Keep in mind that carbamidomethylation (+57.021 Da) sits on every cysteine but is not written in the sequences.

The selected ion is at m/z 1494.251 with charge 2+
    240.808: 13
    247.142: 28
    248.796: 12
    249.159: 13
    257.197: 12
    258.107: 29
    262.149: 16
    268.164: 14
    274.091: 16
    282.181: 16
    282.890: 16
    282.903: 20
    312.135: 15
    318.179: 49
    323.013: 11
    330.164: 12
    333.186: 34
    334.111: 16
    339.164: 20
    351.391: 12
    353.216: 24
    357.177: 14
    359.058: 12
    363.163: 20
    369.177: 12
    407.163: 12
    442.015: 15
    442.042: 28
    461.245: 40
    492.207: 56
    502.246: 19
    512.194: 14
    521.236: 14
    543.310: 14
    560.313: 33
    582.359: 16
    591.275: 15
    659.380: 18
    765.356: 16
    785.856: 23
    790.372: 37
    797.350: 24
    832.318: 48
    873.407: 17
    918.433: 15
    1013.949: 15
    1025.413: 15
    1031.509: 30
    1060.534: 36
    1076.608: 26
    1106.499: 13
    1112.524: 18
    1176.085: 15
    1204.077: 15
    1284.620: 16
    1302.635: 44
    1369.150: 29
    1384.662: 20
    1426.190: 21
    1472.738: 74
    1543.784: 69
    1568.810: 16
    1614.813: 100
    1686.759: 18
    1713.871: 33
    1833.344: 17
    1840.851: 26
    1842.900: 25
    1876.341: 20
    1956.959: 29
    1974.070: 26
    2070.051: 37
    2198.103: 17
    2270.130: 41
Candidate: SFQEVQAQLNEVAAGLNQSANEVVQASR (99%)
Modifications: none | Chemical formula: C125H203N39O46 | Monoisotopic mass: 2986.4744 Da | Explained intensity: 46% | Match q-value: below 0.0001 | Taxon: Sparus aurata | Observed mass: 2986.487 Da | Residues whose order the peaks leave open: S1-Q3, Q6-A7, N10-E11, G15-L16, N17-Q18, S19-E22, S27-R28
Interpreted peaks: y_2+ at 262.15 | y_3+ at 333.19 | y_4+ at 461.25 | y_5+ at 560.31 | y_6+ at 659.38 | y_10+ at 1060.53 | y_12+ at 1302.64 | y_14+ at 1472.74 | y_15+ at 1543.78 | y_16+ at 1614.81 | y_17+ at 1713.87 | y_19+ at 1956.96 | y_20+ at 2070.05 | y_21+ at 2198.10 | b_3+ at 363.16 | b_4+ at 492.21 | b_5+ at 591.28 | b_7+ at 790.37 | b_8+ at 918.43 | b_9+ at 1031.51 | y_12-H2O+ at 1284.62 | QE internal at 258.11 | QEV-H2O internal at 339.16 | QEV internal at 357.18

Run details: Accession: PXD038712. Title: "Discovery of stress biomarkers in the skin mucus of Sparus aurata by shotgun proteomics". The origin of the sample is Sparus aurata. Experimental condition: material: skin mucus; treatment: hypoxia. The proteins were cleaved with trypsin. Note that the instrument was Q Exactive.